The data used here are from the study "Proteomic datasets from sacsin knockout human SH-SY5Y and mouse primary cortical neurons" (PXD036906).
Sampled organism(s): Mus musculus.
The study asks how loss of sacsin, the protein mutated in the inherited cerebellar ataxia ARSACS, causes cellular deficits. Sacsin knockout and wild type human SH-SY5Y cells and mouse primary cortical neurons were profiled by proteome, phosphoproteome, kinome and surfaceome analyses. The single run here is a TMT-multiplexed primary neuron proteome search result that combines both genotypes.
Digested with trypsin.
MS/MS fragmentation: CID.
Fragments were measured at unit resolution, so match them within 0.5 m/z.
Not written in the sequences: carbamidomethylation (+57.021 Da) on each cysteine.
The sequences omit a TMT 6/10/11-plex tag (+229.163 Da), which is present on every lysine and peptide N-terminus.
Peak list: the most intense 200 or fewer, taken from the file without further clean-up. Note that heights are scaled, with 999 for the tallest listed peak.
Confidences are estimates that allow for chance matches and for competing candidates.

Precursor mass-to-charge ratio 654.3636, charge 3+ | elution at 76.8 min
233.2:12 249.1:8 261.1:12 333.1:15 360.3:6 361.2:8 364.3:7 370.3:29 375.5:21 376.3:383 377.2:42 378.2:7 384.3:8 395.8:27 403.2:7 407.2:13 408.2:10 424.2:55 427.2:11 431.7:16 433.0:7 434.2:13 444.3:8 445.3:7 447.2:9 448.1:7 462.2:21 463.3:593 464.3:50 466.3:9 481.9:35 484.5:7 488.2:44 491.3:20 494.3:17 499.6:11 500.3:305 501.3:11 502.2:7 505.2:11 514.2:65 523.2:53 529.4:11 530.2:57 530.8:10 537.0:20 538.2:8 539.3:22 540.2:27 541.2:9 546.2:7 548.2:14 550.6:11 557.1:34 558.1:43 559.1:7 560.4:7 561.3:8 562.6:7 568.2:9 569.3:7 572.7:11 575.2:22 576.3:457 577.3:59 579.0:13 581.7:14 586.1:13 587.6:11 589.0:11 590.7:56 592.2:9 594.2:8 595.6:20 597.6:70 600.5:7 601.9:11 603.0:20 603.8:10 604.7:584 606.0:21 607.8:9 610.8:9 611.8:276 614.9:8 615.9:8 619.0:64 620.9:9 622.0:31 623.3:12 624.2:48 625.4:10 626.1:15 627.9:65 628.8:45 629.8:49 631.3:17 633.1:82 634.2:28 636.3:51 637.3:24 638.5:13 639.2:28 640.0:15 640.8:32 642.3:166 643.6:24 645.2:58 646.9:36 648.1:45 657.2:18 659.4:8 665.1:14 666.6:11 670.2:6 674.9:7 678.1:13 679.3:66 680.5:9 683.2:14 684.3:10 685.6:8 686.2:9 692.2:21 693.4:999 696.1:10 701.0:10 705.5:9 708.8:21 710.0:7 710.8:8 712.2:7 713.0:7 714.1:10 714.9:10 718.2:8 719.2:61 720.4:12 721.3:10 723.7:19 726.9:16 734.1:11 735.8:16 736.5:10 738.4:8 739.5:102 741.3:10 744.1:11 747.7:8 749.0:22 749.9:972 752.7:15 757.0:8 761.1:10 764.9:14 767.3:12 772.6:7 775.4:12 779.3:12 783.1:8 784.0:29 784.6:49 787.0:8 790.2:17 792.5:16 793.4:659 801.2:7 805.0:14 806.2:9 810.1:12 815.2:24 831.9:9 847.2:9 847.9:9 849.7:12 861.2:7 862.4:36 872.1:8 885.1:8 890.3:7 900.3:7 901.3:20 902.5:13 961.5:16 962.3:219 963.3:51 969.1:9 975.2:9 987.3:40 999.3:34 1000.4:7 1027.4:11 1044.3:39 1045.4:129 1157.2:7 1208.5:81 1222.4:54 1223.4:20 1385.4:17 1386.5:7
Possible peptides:
- LTFQAGDPYYISK (99%)
Mods: only the fixed ones | Chemical formula: C87[13C]8H143N17[15N]2O25 | Calculated monoisotopic mass: 1960.0712 Da | Bond coverage: 7 of 12 | Protein match: DNA (cytosine-5)-methyltransferase 3A (Dnmt3a, O88508) | Protein's organism: Mus musculus | Neutral mass: 1960.069 Da
Ions assigned: b10^2+ 693.4; b11^2+ 749.9; b12^2+ 793.4; y2 463.3; y3 576.3; y1 376.3; y6^2+ 500.3; b9^2+ 611.8; b7 962.3; y4 739.5; b4 719.2; y3 iso1 577.3; b6^2+ 424.2; b7 iso1 963.3; y2 iso1 464.3; y1 iso1 377.2; b7^2+ 481.9; y9^2+ 622.0; b4 iso1 720.4